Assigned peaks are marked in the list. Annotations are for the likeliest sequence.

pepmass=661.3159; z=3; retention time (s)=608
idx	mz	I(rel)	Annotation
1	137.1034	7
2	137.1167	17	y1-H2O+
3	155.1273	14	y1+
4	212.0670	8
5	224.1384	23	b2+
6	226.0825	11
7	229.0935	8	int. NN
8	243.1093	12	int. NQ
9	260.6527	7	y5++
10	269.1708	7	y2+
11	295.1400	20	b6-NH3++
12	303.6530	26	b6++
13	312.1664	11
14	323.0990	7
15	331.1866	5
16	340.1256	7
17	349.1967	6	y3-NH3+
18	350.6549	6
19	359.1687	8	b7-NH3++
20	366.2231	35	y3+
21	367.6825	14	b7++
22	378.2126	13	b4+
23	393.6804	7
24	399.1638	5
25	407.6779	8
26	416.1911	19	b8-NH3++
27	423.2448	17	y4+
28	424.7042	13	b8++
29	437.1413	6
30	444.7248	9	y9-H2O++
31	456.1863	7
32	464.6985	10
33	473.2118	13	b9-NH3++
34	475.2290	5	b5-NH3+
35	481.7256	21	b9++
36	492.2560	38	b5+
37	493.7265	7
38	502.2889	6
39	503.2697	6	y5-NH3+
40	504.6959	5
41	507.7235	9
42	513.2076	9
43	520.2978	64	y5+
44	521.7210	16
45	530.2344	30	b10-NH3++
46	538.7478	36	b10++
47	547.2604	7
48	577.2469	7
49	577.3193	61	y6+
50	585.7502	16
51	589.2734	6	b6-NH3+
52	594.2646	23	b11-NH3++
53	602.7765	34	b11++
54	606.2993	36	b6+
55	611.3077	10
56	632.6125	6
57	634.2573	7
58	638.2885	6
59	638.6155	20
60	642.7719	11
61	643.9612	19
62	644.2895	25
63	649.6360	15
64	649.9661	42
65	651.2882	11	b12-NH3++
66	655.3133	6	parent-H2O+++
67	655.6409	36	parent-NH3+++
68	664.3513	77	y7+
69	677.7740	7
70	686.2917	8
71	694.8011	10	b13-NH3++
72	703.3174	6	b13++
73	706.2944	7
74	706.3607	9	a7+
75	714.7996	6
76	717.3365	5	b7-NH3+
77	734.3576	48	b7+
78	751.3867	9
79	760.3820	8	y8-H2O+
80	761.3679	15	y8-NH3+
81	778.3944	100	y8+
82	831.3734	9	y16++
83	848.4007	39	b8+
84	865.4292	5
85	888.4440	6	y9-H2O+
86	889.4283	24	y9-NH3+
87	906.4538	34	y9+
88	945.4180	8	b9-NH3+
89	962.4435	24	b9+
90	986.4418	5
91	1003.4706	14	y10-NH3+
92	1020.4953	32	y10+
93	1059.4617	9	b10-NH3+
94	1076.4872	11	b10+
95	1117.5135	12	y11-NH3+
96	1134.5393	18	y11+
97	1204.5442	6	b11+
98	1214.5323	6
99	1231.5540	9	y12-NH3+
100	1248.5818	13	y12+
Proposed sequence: R[+10.0083]GPGNNQNNNQNSGPGPNK[+8.0142] [0.99]
Modified residues: a heavy SILAC label on R1 and a heavy SILAC label on K19
Molecular formula: C64[13C]12H122N26[15N]6O30
Intensity explained: 76%
Bonds covered: 17 of 18
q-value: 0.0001
Protein match: LD07162p (vig, Q9V426)
Observed mass: 1980.926 Da
Residues the ladder does not order: R1-G2

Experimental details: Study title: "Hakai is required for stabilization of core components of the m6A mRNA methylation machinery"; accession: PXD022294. Sample source (organism): Drosophila melanogaster. The sample: strain: S2R+; material: cells; silac mix: Hakai knockdown (heavy) vs lacZ control knockdown (light), forward. Enzymatic digestion was performed using trypsin. The mass spectrometer used was Q Exactive Plus, with HCD as the fragmentation method.